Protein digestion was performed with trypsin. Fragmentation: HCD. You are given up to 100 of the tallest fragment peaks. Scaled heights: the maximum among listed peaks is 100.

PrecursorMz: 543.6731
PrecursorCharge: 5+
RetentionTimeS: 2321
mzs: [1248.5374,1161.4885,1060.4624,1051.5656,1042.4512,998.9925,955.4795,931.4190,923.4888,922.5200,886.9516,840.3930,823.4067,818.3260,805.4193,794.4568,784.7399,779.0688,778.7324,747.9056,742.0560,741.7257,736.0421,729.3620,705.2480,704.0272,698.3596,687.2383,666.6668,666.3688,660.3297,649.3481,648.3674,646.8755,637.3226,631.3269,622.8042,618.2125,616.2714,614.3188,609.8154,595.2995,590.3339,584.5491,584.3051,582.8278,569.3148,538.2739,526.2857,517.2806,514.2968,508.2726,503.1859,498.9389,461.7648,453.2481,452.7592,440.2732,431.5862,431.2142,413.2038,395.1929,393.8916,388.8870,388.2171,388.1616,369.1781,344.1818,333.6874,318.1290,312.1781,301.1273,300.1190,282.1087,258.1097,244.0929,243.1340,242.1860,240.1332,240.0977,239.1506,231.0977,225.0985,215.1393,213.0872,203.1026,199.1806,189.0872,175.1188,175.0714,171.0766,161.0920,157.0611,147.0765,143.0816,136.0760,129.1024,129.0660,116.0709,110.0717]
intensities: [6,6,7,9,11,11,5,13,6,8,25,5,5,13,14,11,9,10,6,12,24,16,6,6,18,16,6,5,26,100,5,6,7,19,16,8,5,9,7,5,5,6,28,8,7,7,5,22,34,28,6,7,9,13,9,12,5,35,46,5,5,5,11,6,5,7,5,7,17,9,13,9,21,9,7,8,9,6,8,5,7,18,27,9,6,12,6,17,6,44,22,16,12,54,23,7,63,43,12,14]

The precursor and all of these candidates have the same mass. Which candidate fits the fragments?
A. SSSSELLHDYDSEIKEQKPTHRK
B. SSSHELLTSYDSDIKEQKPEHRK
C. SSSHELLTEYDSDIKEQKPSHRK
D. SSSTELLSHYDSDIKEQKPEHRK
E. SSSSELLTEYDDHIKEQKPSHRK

Best fit: D
Matched b and y ions stand at 2 for A, 18 for B, 2 for C, 24 for D and 4 for E.

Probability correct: 0.99
Marked peaks: 110.0717 (imm. H), 129.1024 (y1-H2O), 136.0760 (imm. Y), 147.0765 (a2), 157.0611 (b2-H2O), 161.0920 (int(ST-CO)), 171.0766 (int(ST-H2O)), 175.0714 (b2), 189.0872 (int(ST)), 203.1026 (int(TE-CO)), 213.0872 (int(TE-H2O)), 215.1393 (int(EL-CO)), 225.0985 (int(SH)), 231.0977 (int(TE)), 240.0977 (int(EQ-H2O)), 242.1860 (int(IK)), 243.1340 (int(EL)), 244.0929 (b3-H2O), 258.1097 (int(EQ)), 300.1190 (int(STE-H2O)), 301.1273 (int(HY)), 318.1290 (int(STE)), 333.6874 (y5^2+), 344.1818 (int(TEL)), 388.1616 (int(SHY)), 393.8916 (y9^3+), 431.2142 (int(STEL)), 431.5862 (y10^3+), 440.2732 (y3), 452.7592 (y7-H2O^2+), 453.2481 (y7-NH3^2+), 461.7648 (y7^2+), 498.9389 (y12^3+), 503.1859 (int(SHYD)), 514.2968 (int(KEQK)), 517.2806 (y8-H2O^2+), 526.2857 (y8^2+), 569.3148 (y4), 590.3339 (y9^2+), 637.3226 (y15^3+), 646.8755 (y10^2+), 649.3481 (y5-NH3), 666.3688 (y5), 704.0272 (y17^3+), 741.7257 (y18^3+), 742.0560 (y18^3+ iso1), 747.9056 (y12^2+), 784.7399 (y19^3+), 794.4568 (y6), 805.4193 (y13^2+), 886.9516 (y14^2+), 922.5200 (y7), 955.4795 (y15^2+), 998.9925 (y16^2+), 1051.5656 (y8)